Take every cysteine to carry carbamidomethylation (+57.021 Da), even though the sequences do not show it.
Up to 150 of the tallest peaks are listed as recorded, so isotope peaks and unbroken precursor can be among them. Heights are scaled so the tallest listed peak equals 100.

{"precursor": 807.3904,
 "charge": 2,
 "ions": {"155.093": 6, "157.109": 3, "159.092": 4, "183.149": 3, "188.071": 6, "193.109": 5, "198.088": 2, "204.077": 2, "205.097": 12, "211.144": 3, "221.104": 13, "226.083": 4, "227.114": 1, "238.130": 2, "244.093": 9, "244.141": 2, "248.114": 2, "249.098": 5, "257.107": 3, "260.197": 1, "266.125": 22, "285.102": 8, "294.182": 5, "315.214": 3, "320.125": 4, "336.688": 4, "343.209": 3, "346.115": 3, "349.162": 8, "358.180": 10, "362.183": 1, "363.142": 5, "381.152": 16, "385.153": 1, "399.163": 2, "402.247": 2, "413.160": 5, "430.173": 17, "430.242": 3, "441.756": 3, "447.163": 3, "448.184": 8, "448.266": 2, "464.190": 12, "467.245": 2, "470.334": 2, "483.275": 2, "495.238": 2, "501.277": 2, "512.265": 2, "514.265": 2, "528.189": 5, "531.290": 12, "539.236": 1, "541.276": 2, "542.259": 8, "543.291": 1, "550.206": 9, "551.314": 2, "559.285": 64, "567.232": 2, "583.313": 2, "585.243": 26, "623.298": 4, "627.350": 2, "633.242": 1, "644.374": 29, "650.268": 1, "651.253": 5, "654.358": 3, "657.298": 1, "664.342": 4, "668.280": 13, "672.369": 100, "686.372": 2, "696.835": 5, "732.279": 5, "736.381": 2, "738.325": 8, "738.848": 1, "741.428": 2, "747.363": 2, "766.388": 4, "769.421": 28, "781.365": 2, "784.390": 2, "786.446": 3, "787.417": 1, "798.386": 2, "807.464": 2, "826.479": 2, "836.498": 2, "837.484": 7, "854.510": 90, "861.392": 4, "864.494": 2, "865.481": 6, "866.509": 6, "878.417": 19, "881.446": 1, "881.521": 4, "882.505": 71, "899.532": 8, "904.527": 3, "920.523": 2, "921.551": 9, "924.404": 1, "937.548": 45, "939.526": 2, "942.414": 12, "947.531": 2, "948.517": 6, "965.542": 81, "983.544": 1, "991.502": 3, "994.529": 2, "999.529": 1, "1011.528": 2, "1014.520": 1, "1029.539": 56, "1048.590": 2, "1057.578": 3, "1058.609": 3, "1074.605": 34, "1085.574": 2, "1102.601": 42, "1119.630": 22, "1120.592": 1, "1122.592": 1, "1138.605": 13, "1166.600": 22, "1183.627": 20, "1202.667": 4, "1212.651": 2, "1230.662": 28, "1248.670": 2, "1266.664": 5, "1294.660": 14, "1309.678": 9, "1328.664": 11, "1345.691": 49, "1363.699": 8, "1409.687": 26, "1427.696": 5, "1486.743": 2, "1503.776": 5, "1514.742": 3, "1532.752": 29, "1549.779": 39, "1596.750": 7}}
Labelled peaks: 205.097 is y1, 320.125 is y2, 448.184 is y3, 585.243 is y4, 732.279 is y5, 942.414 is y7, 244.141 is b2, 343.209 is b3, 430.242 is b4, 559.285 is b5, 672.369 is b6, 336.688 is b6^2, 769.421 is b7, 882.505 is b8, 441.756 is b8^2, 1029.539 is b9, 1166.600 is b10, 1294.660 is b11, 1409.687 is b12, 430.173 is y3-H2O, 567.232 is y4-H2O, 668.280 is y5-CH4SO, 781.365 is y6-CH4SO, 878.417 is y7-CH4SO, 924.404 is y7-H2O, 991.502 is y8-CH4SO, 227.114 is b2-NH3, 541.276 is b5-H2O, 542.259 is b5-NH3, 654.358 is b6-H2O, 864.494 is b8-H2O, 865.481 is b8-NH3, 965.542 is b9-CH4SO, 1011.528 is b9-H2O, 1102.601 is b10-CH4SO, 1230.662 is b11-CH4SO, 1345.691 is b12-CH4SO, 696.835 is b12-NH3^2, 315.214 is a3, 402.247 is a4, 531.290 is a5, 644.374 is a6, 741.428 is a7, 854.510 is a8, 1138.605 is a10, 1266.664 is a11, 798.386 is parent-H2O^2, 358.180 is internal PIM[Oxidation], 381.152 is internal HQD, 413.160 is internal M[Oxidation]HQ, 495.238 is internal PIM[Oxidation]H, 528.189 is internal M[Oxidation]HQD, 623.298 is internal PIM[Oxidation]HQ, 738.325 is internal PIM[Oxidation]HQD, 159.092 is imm. W
Likeliest peptide: RSVSELPIM[Oxidation]HQDW
Match probability: 99%
Modifications: oxidation on M9
Mass error: -0.3 ppm
Matched intensity: 65%
Cleavages seen: 11 of 12
Order not fixed by the main ion series: R1-S2

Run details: Sample source (organism): Caenorhabditis elegans. Sample details: strain: syp-4::ha(ie29); gfp::cosa-1(meIs8); genotype: HA-tagged SYP-4, GFP-tagged COSA-1; material: meiotic nuclei from germline; time: young adult (48 hours after L1); medium: peptone-enriched nematode growth medium with E. coli OP50; treatment: bait: anti-HA antibody (SYP-4::HA); extract: anti-HA immunoprecipitation, in-gel digestion. The peptides result from digestion with chymotrypsin.